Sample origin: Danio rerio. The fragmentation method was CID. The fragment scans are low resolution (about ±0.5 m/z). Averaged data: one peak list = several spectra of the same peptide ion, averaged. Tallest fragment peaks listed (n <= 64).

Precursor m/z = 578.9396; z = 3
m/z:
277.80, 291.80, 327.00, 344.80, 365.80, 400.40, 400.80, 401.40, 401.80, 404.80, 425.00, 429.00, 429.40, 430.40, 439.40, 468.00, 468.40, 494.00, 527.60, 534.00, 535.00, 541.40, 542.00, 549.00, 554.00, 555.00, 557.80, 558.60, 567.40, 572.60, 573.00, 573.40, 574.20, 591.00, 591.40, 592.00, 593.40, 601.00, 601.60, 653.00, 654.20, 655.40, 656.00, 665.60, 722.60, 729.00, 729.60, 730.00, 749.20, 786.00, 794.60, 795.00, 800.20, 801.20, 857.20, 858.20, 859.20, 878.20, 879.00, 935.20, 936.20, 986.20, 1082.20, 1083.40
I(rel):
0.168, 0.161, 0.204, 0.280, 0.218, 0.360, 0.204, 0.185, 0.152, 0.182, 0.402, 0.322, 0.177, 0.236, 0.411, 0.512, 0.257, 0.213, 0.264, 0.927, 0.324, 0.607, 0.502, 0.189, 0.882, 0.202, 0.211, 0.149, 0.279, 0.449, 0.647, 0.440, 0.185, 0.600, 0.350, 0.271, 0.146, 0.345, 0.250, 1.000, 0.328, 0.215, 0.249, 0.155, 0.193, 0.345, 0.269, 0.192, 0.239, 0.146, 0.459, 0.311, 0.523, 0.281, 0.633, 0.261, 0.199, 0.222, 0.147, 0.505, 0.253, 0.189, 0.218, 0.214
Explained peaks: 425.00 y3 +FMK, 554.00 y4 +E, 653.00 y5 +V, 327.00 y5(2+), 800.20 y6 +F, 857.20 y7 +G, 429.00 y7(2+), 986.20 y8 +E, 494.00 y8(2+), 557.80 y9(2+) +Q, 601.00 y10(2+) +S, 665.60 y11(2+) +E, 291.80 b2 +YQ, 534.00 b4 +LE, 749.20 b6 +SQ, 878.20 b7 +E, 439.40 b7(2+), 935.20 b8 +G, 468.00 b8(2+), 1082.20 b9 +F, 541.40 b9(2+), 591.00 b10(2+) +V, 729.00 b12(2+) +EF, 794.60 b13(2+) +M, 573.00 p-H2O(3+), 535.00 b4 iso1, 555.00 y4 iso1, 801.20 y6 iso1, 858.20 y7 iso1, 936.20 b8 iso1
Possible peptides:
- YQLESQEGFVEFMK [99%]
Molecular formula: C79H115N17O25S
Intensity explained: 59%
Bonds covered: 12 of 13
Organism: Danio rerio
Residues the ladder does not order: Y1-Q2